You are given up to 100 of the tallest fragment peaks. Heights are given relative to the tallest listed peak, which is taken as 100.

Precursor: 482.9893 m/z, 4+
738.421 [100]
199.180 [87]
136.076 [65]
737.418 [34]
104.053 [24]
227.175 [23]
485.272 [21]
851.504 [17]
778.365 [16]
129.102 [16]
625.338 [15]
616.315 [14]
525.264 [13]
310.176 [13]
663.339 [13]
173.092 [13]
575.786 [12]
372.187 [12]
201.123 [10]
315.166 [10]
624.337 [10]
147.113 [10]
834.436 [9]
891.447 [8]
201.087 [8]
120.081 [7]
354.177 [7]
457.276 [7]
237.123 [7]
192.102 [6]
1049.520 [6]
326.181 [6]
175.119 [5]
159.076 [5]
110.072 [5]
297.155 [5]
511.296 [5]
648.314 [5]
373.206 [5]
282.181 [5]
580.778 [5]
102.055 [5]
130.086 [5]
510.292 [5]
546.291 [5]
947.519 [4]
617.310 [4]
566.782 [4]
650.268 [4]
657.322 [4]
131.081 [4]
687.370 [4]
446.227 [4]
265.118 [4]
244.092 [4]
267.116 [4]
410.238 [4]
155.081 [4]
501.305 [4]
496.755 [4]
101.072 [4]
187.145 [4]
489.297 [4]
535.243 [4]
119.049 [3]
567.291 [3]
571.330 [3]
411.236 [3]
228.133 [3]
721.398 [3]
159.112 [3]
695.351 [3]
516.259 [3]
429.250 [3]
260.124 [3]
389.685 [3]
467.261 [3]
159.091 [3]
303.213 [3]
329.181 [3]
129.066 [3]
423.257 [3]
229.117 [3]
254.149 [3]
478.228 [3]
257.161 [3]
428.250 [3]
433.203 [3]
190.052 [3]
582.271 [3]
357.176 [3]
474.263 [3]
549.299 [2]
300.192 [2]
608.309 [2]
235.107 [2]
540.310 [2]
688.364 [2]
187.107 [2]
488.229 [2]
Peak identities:
| m/z | ion |
|---|---|
| 147.113 | y1 |
| 303.213 | y2 |
| 489.297 | y3 |
| 663.339 | y4 |
| 778.365 | y5 |
| 389.685 | y5++ |
| 260.124 | y5+++ |
| 891.447 | y6 |
| 446.227 | y6++ |
| 496.755 | y7++ |
| 1049.520 | y8 |
| 525.264 | y8++ |
| 575.786 | y9++ |
| 657.322 | y10++ |
| 257.161 | b3 |
| 372.187 | b4 |
| 485.272 | b5 |
| 616.315 | b6 |
| 129.102 | y1-H2O |
| 130.086 | y1-NH3 |
| 516.259 | y8-H2O++ |
| 566.782 | y9-H2O++ |
| 648.314 | y10-H2O++ |
| 120.081 | b3-H2O++ |
| 354.177 | b4-H2O |
| 467.261 | b5-H2O |
| 567.291 | b11-H2O++ |
| 457.276 | a5 |
| 244.092 | int. GAD |
| 357.176 | int. GADI |
| 373.206 | int. TGTL |
| 104.053 | imm M |
| 136.076 | imm Y |
| 159.091 | imm W |
ID: KGADIMYTGTLDC[Propionamide]WRK (90%)
Modified residues: propionamide on C13
From protein: ADP/ATP translocase 1 (Slc25a4, P48962)
Protein's organism: Mus musculus
Precursor neutral mass: 1927.928 Da

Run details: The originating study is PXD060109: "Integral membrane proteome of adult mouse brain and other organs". Sample source (organism): Mus musculus. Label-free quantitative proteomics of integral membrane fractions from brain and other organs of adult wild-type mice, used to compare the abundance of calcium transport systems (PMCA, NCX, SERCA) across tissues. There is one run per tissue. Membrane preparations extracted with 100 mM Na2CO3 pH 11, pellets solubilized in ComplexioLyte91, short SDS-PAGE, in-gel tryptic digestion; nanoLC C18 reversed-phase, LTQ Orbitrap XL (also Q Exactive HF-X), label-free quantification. The sample: genotype: wild type; material: heart; extract: integral membrane fraction (carbonate-extracted); time: adult. Digestion of the proteins employed trypsin.